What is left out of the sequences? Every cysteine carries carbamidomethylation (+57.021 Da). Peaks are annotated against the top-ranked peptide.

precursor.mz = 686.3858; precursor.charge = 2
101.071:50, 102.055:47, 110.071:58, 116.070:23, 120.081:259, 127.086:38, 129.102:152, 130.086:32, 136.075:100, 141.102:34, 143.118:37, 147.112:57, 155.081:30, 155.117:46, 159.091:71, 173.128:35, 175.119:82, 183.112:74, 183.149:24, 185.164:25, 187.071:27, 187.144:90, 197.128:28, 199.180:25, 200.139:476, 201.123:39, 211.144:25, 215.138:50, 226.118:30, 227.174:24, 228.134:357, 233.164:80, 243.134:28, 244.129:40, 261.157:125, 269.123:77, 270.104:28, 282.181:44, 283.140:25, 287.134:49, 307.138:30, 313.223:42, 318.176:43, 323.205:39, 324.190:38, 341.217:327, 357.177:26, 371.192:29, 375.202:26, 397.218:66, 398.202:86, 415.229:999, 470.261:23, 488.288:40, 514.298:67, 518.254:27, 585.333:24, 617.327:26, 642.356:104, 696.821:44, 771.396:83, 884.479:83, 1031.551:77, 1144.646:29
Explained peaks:
147.112: y1 +K
261.157: y2 +N
318.176: y3 +G
415.229: y4 +P
514.298: y5 +V
585.333: y6 +A
642.356: y7 +G
771.396: y8 +E
884.479: y9 +L
1031.551: y10 +F
228.134: b2 +NL
341.217: b3 +L
488.288: b4 +F
129.102: y1-H2O
130.086: y1-NH3
244.129: y2-NH3
397.218: y4-H2O
398.202: y4-NH3
323.205: b3-H2O
324.190: b3-NH3
200.139: a2
313.223: a3
127.086: PG-CO internal
155.081: PG internal
187.071: EG internal
197.128: VP internal
199.180: LL-CO internal
215.138: LE-CO internal
227.174: LL internal
243.134: LE internal
269.123: PGN internal
357.177: EGAV internal
371.192: LEGA internal
102.055: imm(E)
120.081: imm(F)
Sequence: NLLFLEGAVPGNK 0.99
PTMs: none
Elemental formula: C63H102N16O18
Calculated monoisotopic mass: 1370.7558 Da
Precursor error: +0.9 ppm
Intensity explained: 76%
Backbone bonds with an ion: 11 of 12
Observed mass: 1370.757 Da
Residues the ladder does not order: N1-L2

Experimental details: The sample analysed here came from Phaeodactylum tricornutum. Experimental condition: material: cells. The peptides result from digestion with trypsin. Instrument: Q Exactive Plus.